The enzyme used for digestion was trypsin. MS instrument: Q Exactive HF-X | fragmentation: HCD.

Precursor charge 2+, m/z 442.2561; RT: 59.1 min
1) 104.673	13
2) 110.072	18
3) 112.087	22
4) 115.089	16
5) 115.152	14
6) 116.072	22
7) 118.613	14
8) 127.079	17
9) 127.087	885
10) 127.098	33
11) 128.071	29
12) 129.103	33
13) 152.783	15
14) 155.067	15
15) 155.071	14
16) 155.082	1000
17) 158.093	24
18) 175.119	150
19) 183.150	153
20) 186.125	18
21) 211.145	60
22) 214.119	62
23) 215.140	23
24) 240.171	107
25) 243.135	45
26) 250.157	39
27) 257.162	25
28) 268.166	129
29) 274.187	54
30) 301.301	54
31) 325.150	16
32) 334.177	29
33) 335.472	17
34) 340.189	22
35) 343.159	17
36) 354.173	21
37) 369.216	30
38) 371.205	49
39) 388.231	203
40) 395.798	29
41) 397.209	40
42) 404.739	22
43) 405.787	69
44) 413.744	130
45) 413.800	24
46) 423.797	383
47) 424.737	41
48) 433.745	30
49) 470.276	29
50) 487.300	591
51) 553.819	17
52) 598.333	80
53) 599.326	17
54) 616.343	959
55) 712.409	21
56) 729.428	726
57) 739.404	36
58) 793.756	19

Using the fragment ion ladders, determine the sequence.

The precursor ion at m/z 442.2561 carries charge 2+, so its neutral mass is 882.498 Da.

The y ladder begins at 19.018 (water plus a proton) and is read from the C-terminus:
y1 175.119: +156.101 = R
y2 274.187: +99.068 = V
y3 388.231: +114.044 = N
y4 487.300: +99.069 = V
y5 616.343: +129.043 = E
y6 729.428: +113.085 = L/I
MH+ exceeds the last y ion by 154.08, corresponding to tentatively G + P, order unknown

From a start of one proton (1.007), the b ions read from the N-terminal end:
b2 155.082: +154.075 = tentatively G + P, order unknown
b3 268.166: +113.084 = L/I
b4 397.209: +129.043 = E

From these steps alone: [154.075]LEVNVR. Any L could be I.

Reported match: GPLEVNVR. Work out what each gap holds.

Gap 154.075 -> GP (154.074)
Its calculated mass is 882.492 Da, and the precursor gives 882.498.

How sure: near certain
What each peak is:
* 175.12 = y1
* 274.19 = y2
* 388.23 = y3
* 487.30 = y4
* 616.34 = y5
* 729.43 = y6
* 413.74 = y7^2
* 155.08 = b2
* 268.17 = b3
* 397.21 = b4
* 158.09 = y1-NH3
* 257.16 = y2-NH3
* 371.21 = y3-NH3
* 470.28 = y4-NH3
* 598.33 = y5-H2O
* 404.74 = y7-H2O^2
* 250.16 = b3-H2O
* 127.09 = a2
* 240.17 = a3
* 369.22 = a4
* 433.75 = p-NH3^2
* 183.15 = internal-PL-CO
* 186.13 = internal-VN-CO
* 211.15 = internal-PL
* 214.12 = internal-VN
* 215.14 = internal-LE-CO
* 243.14 = internal-LE
* 340.19 = internal-PLE
* 112.09 = imm(R-NH3)